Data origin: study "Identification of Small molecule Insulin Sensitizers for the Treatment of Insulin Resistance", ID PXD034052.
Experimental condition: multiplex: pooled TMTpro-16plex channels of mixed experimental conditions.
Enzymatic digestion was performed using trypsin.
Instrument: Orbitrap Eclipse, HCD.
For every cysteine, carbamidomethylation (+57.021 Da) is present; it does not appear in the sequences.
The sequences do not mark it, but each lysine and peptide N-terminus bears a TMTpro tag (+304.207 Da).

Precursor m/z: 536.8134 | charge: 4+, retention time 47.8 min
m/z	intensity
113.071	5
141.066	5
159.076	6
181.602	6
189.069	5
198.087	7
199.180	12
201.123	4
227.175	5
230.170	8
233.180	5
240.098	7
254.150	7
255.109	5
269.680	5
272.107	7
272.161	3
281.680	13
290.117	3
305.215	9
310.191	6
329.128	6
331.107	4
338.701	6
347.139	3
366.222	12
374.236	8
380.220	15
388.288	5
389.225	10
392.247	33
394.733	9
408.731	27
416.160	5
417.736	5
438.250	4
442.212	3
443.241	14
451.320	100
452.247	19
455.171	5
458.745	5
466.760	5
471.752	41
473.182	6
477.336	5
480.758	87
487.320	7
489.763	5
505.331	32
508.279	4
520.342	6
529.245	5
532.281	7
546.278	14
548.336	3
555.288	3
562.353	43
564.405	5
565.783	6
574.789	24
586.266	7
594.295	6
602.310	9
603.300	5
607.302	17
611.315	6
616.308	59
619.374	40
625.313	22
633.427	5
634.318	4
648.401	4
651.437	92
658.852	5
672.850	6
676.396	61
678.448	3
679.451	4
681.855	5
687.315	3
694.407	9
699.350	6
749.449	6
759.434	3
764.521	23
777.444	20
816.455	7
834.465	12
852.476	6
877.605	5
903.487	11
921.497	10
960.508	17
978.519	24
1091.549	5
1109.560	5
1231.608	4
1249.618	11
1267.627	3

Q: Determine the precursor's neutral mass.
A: It is 2143.224 Da, since (m/z − 1.00728) × 4 gives that value.

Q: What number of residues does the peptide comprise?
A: 17 amino acid residues.

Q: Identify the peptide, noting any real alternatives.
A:
#1 SLGGGTGSGMGTLLISK | 99%

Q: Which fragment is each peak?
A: 451.320 = y1, 269.680 = y2++, 651.437 = y3, 764.521 = y4, 877.605 = y5, 392.247 = b1, 505.331 = b2, 562.353 = b3, 619.374 = b4, 676.396 = b5, 777.444 = b6, 834.465 = b7, 921.497 = b8, 978.519 = b9, 1109.560 = b10, 1267.627 = b12, 520.342 = y2-H2O, 633.427 = y3-H2O, 487.320 = b2-H2O, 759.434 = b6-H2O, 816.455 = b7-H2O, 903.487 = b8-H2O, 960.508 = b9-H2O, 1091.549 = b10-H2O, 1249.618 = b12-H2O, 477.336 = a2, 648.401 = a5, 749.449 = a6, 141.066 = int. GT-H2O, 159.076 = int. GT, 189.069 = int. GM, 199.180 = int. LL-CO, 201.123 = int. IS, 227.175 = int. LL, 254.150 = int. GTL-H2O, 272.107 = int. MGT-H2O, 272.161 = int. GTL, 290.117 = int. MGT, 347.139 = int. GMGT, 305.215 = whole tag

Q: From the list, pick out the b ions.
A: b1, b2, b3, b4, b5, b6, b7, b8, b9, b10 and b12.